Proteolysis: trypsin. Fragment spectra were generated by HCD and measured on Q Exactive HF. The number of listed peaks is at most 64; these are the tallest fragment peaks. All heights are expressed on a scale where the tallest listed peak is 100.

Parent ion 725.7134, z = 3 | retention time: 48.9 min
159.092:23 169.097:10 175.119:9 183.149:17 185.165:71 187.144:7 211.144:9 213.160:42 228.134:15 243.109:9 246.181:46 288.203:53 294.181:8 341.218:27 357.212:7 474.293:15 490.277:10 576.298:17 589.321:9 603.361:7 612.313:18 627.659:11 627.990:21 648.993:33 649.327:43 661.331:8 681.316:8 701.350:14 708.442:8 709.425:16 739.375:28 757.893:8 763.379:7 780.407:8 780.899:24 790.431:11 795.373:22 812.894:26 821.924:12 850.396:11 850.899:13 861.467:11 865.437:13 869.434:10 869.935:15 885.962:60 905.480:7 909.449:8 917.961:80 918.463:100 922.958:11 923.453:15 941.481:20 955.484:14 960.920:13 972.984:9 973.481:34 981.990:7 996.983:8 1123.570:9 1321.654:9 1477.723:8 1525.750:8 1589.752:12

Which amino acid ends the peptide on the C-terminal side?
Lysine, i.e. K.

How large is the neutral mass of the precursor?
The expression (m/z − 1.00728) × 3 evaluates to 2174.118 Da.

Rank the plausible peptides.
IVQPIM[Oxidation]GVQFWRDDVEVK [99%]

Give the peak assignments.
m/z 918.463: y15^2 M+1
m/z 917.961: y15^2
m/z 185.165: a2
m/z 885.962: y15-CH4SO^2
m/z 246.181: y2
m/z 213.160: b2
m/z 973.481: y16-NH3^2
m/z 739.375: y12^2
m/z 341.218: b3
m/z 812.894: y13^2
m/z 780.899: y13-CH4SO^2
m/z 159.092: immonium W
m/z 612.313: y15^3
m/z 474.293: y4
m/z 869.935: y14^2 M+1
m/z 869.434: y14^2
m/z 589.321: y5
m/z 1321.654: y10
m/z 972.984: y16-H2O^2
m/z 661.331: y10^2
m/z 909.449: y15-NH3^2
m/z 981.990: y16^2
m/z 357.212: y3-H2O